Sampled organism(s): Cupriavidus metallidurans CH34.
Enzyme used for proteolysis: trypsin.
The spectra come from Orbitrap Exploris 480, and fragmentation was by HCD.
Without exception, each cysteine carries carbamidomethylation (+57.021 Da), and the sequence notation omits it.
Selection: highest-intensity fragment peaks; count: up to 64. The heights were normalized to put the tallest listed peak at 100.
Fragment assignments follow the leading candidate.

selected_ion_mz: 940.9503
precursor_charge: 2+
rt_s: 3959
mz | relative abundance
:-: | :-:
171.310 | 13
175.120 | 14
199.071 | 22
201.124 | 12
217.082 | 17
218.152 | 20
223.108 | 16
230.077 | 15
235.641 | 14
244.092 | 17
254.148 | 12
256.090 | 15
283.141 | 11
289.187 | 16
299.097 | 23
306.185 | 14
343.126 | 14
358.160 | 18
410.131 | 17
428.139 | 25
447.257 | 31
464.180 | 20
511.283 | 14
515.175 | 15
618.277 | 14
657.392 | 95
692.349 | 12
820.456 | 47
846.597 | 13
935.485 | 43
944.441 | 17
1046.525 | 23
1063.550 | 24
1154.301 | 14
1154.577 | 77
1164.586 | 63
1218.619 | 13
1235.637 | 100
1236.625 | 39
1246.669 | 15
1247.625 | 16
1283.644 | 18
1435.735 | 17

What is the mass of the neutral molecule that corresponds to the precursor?
1879.886 Da, the result of (m/z minus 1.00728) times 2.

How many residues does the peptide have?
Residue count: 19.

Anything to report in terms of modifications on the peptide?
No reportable modification.

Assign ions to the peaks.
y2 at 218.152; y3 at 289.187; y5 at 447.257; y7 at 657.392; y8 at 820.456; y9 at 935.485; y10 at 1063.550; y11 at 1164.586; y12 at 1235.637; y14 at 1435.735; b3 at 230.077; y2-NH3 at 201.124; y10-NH3 at 1046.525; b4-H2O at 299.097; b5-H2O at 428.139; b6-H2O at 515.175; internal SE-H2O at 199.071; internal SE at 217.082; internal QD at 244.092

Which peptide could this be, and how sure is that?
GDGSESIATQDYPLSAAAK - 0.99